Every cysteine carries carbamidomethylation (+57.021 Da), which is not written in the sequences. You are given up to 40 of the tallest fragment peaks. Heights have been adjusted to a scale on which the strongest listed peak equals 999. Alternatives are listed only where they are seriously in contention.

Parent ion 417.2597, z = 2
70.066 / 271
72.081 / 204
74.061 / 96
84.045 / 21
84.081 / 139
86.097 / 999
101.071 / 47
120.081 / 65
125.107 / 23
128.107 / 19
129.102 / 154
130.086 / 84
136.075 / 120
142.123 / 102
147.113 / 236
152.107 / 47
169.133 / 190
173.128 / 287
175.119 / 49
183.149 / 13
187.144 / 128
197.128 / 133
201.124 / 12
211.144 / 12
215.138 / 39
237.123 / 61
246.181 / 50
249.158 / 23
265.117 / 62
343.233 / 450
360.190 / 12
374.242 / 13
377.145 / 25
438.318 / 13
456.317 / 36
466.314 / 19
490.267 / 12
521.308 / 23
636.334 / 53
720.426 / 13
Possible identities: {"LTYIPVK": "almost certain, 99%"}
Modified residues: none
Molecular formula: C41H68N8O10
Monoisotopic mass: 832.5058 Da
Bonds covered: 6 of 6
Source protein: Delta(24)-sterol reductase (DIM, Q39085)
Location: 238-244
Observed mass: 832.505 Da
Order not fixed by the main ion series: none
Annotated peaks: 70.066 (Imm-P) | 72.081 (Imm-V) | 74.061 (Imm-T) | 84.081 (Imm-K-NH3) | 86.097 (Imm-L/I) | 129.102 (y1-H2O) | 130.086 (y1-NH3) | 136.075 (Imm-Y) | 147.113 (y1) | 183.149 (internal IP-CO) | 187.144 (a2) | 197.128 (b2-H2O) | 211.144 (internal IP) | 215.138 (b2) | 237.123 (internal TY-CO) | 246.181 (y2) | 265.117 (internal TY) | 343.233 (y3) | 360.190 (b3-H2O) | 456.317 (y4) | 720.426 (y6)

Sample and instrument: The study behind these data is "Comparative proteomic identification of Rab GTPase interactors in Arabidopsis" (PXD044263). Organism: Arabidopsis thaliana. Experimental condition: strain: Col-0; material: roots; treatment: naphthyl acetic acid; dose: 5 µM; time: 3 days after treatment (17 days growth); medium: 0.3x Murashige and Skoog, 1% sucrose, liquid; extract: anti-GFP co-immunoprecipitation of crosslinked microsomes. The enzyme used for digestion was trypsin. Recorded on Q Exactive.